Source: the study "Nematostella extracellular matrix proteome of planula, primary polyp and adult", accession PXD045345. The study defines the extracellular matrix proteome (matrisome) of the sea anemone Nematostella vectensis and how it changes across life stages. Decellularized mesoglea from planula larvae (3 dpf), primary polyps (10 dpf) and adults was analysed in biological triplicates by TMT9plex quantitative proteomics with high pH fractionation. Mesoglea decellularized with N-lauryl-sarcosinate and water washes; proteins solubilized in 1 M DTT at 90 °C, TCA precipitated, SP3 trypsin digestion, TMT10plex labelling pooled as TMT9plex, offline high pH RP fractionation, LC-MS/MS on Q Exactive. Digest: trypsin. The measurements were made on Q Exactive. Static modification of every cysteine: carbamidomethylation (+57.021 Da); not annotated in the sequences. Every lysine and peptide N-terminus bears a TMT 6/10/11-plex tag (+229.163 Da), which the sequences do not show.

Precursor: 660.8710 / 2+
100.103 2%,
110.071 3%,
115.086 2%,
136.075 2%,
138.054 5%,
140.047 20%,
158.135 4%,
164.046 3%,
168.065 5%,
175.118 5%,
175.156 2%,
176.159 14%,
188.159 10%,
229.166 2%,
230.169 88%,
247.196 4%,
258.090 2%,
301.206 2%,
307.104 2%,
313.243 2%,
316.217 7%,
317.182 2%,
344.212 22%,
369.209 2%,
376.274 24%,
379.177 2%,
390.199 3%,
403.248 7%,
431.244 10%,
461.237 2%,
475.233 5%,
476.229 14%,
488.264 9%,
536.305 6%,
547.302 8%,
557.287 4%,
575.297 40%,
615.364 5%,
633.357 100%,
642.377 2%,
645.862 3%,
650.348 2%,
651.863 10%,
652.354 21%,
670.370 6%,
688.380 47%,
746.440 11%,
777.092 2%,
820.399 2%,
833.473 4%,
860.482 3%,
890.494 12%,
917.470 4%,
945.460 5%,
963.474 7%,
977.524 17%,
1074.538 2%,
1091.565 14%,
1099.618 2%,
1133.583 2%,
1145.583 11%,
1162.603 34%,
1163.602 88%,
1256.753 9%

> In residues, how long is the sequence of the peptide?
Residues: 8.

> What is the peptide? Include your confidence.
NSGSLPCK
Certainty: high, 99%

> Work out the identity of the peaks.
whole tag = 230.169 | int PC = 258.090 | a1+ = 316.217 | b1+ = 344.212 | y1+ = 376.274 | a2+ = 403.248 | b2+ = 431.244 | b3+ = 488.264 | y2+ = 536.305 | a4+ = 547.302 | b4-H2O+ = 557.287 | b4+ = 575.297 | y3+ = 633.357 | prec-H2O++ = 651.863 | prec-NH3++ = 652.354 | b5-H2O+ = 670.370 | b5+ = 688.380 | y4+ = 746.440 | y5+ = 833.473 | y6+ = 890.494 | a7+ = 917.470 | b7+ = 945.460 | y7+ = 977.524

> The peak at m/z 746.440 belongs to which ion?
Ion: y4+. m/z: 746.440. Corresponds to the last 4 residues (LPCK), charge 1+.